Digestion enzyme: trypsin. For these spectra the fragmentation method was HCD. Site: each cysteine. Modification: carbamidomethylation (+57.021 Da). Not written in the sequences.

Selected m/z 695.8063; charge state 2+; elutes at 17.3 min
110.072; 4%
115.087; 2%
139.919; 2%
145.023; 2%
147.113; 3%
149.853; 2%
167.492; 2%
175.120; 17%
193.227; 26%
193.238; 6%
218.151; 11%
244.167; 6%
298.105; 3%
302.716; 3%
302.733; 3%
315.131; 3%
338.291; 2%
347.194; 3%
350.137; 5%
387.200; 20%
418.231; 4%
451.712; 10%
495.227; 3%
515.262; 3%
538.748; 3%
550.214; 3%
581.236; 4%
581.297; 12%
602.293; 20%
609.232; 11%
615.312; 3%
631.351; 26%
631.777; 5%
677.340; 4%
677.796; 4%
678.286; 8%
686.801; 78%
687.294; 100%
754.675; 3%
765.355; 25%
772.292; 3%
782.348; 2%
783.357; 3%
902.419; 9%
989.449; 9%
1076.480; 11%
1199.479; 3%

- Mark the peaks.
  y1: 175.120
y3: 387.200
y4: 515.262
y5: 602.293
y6: 765.355
y7: 902.419
y7++: 451.712
y8: 989.449
y8++: 495.227
y9: 1076.480
y9++: 538.748
y11++: 631.777
b3: 315.131
b3-NH3: 298.105
b6-NH3: 609.232
b7-NH3: 772.292
b11-NH3: 1199.479
p-H2O++: 686.801
p-NH3++: 687.294
immonium H: 110.072

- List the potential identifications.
  QGQ[Deamidated]SSHYSQPDR - 0.99

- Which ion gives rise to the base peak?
  Identity of m/z 687.294: p-NH3++ - the whole peptide after loss of ammonia.

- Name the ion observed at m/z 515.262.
  m/z 515.262 is labelled y4, which refers to the last 4 residues (QPDR), charge 1+.